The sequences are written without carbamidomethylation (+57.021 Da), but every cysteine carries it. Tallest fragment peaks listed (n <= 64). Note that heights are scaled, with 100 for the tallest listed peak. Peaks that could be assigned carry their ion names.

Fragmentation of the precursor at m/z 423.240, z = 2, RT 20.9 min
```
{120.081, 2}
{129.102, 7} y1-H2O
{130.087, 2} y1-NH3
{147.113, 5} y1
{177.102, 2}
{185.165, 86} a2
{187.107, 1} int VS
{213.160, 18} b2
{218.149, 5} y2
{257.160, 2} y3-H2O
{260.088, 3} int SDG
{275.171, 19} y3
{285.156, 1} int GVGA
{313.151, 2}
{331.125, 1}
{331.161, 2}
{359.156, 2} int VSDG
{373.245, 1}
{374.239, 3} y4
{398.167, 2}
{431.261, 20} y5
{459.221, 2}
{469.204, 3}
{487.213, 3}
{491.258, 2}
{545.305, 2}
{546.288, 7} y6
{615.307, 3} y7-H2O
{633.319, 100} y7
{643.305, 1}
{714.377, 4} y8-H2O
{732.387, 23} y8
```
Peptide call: IVSDGVGAK (confidence 99%)
PTMs: none
Elemental formula: C36H64N10O13
Theoretical neutral mass: 844.4654 Da
Explained intensity: 93%
Cleavages seen: 8 of 8
Protein match: 60S ribosomal protein L10, putative (BN1205_082480, B9PTX0)
Species: Toxoplasma gondii
Residues whose order the peaks leave open: none

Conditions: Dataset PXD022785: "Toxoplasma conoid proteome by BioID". The origin of the sample is Toxoplasma gondii RH. Recorded for this sample: strain: RH Δku80 TATi; material: tachyzoites; treatment: biotin; dose: 150 µM; time: 24 h; medium: ED1 medium in human foreskin fibroblasts; extract: streptavidin pulldown. Protein digestion was performed with trypsin. What were the spectra measured on? Q Exactive.